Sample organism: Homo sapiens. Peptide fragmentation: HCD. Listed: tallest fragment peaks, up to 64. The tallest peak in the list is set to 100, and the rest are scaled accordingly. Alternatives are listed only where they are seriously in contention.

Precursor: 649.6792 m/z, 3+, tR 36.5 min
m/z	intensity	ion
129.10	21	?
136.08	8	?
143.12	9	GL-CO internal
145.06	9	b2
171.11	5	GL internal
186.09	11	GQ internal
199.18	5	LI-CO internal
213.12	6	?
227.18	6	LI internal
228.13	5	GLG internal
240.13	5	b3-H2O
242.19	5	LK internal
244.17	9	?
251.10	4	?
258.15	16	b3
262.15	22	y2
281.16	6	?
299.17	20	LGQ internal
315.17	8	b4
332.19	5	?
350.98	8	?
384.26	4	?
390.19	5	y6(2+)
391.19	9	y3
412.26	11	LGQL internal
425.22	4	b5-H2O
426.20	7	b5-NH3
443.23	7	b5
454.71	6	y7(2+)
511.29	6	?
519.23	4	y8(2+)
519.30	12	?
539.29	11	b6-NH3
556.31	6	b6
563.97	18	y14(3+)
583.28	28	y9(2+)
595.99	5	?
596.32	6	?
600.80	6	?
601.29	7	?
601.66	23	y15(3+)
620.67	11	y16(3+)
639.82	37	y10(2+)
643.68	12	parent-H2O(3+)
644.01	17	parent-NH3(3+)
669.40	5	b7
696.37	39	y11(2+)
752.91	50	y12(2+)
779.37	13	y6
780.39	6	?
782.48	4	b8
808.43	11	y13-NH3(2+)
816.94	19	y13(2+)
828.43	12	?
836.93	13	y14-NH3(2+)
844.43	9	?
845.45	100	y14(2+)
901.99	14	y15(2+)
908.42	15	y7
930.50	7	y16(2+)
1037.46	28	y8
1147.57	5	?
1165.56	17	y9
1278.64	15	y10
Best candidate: SGLGQLILKEEMEKESR
Probability correct: 99%
PTMs: none
Elemental formula: C82H143N23O29S
Share of listed intensity explained: 83%
Backbone bonds with an ion: 13 of 16
Species: Homo sapiens
Observed mass: 1946.016 Da
Residues the ladder does not order: M12-K14, S16-R17